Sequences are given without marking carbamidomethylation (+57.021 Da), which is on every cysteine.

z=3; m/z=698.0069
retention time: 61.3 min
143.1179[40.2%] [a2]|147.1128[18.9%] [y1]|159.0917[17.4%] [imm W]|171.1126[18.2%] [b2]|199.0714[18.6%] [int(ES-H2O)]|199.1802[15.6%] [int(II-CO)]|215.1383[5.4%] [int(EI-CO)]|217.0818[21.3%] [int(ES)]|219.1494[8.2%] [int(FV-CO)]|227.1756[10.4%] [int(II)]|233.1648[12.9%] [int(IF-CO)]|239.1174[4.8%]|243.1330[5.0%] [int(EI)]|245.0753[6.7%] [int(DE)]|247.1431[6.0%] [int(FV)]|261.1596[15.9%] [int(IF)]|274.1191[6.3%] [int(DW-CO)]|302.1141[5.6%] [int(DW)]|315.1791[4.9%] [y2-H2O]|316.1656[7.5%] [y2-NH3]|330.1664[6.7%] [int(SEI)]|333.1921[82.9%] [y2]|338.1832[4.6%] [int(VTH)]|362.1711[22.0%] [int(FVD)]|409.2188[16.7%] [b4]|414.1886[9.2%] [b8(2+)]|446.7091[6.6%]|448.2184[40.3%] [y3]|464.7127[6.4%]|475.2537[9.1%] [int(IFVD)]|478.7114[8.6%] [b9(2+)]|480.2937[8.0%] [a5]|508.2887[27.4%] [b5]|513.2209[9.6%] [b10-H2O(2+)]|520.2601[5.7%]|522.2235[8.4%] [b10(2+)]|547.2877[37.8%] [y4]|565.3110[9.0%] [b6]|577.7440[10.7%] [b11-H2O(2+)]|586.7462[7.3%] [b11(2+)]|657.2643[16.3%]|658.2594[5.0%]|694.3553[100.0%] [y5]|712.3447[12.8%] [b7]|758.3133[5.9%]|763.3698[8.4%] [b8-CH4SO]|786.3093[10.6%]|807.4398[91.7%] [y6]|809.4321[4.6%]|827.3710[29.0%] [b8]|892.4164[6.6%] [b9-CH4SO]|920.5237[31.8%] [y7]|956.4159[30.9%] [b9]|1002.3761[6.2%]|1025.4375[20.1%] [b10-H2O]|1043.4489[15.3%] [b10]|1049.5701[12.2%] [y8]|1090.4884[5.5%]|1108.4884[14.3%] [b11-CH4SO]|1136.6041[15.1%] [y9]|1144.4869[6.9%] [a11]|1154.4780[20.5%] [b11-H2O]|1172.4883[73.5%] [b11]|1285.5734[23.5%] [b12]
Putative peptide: AVTHVGM[Oxidation]DESEIIFVDWK (confidence 99%)
Elemental formula: C94H142N22O30S
Calculated mass: 2090.9983 Da
Precursor error: +0.3 ppm
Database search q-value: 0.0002
Precursor neutral mass: 2090.999 Da
Order taken from the database: A1-V2, T3-H4

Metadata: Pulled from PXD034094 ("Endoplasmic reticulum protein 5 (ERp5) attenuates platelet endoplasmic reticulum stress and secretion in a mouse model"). In terms of species, the sample is from Mus musculus. Sample details: genotype: wild type; material: platelet releasate; treatment: thrombin 0.5 U/ml; time: 5 min; sex: male. The proteins were cleaved with trypsin. The instrument in this experiment was Q Exactive HF; ions were fragmented by HCD.